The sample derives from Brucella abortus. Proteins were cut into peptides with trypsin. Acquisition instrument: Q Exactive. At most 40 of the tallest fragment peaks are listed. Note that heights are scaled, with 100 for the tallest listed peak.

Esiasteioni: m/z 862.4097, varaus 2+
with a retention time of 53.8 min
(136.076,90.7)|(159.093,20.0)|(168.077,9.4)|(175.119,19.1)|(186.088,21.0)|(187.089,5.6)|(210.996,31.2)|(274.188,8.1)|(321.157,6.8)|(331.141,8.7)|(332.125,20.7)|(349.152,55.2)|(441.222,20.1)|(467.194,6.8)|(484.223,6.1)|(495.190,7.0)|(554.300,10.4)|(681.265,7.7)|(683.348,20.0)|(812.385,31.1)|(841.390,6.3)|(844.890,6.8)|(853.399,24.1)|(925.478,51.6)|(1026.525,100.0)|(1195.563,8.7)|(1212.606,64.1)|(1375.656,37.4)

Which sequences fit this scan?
{"QGYYWTLEEIHER": "99%"}

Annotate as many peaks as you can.
- 1026.525: y8
- 136.076: imm(Y)
- 1212.606: y9
- 349.152: b3
- 925.478: y7
- 1375.656: y10
- 812.385: y6
- 853.399: p-H2O++
- 186.088: b2
- 332.125: b3-NH3
- 441.222: y3
- 683.348: y5
- 159.093: imm(W)
- 175.119: y1
- 554.300: y4
- 168.077: b2-H2O
- 1195.563: y9-NH3
- 331.141: b3-H2O
- 681.265: b5-NH3
- 495.190: b4-NH3
- 321.157: a3

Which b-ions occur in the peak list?
b2 and b3.

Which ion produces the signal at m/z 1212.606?
m/z 1212.606 is identified as y9, representing the last 9 residues (WTLEEIHER), charge 1+.

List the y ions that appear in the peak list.
y1, y3, y4, y5, y6, y7, y8, y9 and y10.